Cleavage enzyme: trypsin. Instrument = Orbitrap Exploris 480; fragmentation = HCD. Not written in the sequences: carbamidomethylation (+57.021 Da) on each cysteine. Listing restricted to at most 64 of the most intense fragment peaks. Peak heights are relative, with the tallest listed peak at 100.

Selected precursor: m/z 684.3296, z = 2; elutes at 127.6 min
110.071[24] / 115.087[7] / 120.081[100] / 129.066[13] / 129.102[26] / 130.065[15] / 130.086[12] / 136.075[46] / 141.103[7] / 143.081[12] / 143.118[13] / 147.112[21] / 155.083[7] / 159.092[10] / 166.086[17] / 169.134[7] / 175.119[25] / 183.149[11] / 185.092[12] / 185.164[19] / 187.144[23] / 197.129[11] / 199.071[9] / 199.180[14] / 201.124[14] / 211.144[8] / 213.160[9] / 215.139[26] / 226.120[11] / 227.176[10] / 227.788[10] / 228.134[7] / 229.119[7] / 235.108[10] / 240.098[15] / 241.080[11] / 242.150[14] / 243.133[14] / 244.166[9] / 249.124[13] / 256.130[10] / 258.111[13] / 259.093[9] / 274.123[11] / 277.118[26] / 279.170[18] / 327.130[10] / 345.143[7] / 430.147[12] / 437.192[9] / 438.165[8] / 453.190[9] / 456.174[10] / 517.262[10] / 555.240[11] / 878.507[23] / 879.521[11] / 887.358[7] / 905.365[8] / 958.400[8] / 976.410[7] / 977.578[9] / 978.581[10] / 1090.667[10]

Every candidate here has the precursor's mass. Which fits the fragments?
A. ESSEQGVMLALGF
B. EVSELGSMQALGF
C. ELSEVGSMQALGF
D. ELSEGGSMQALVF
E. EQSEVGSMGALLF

E.

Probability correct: 99%
Peak assignments:
immonium F	120.081
y(1)	166.086
b(2)-H2O	240.098
b(2)-NH3	241.080
int. GAL	242.150
b(2)	258.111
y(2)	279.170
b(3)-H2O	327.130
b(3)	345.143
b(4)-H2O	456.174
b(5)-H2O	555.240
b(9)-H2O	887.358
b(9)	905.365
b(10)-H2O	958.400
b(10)	976.410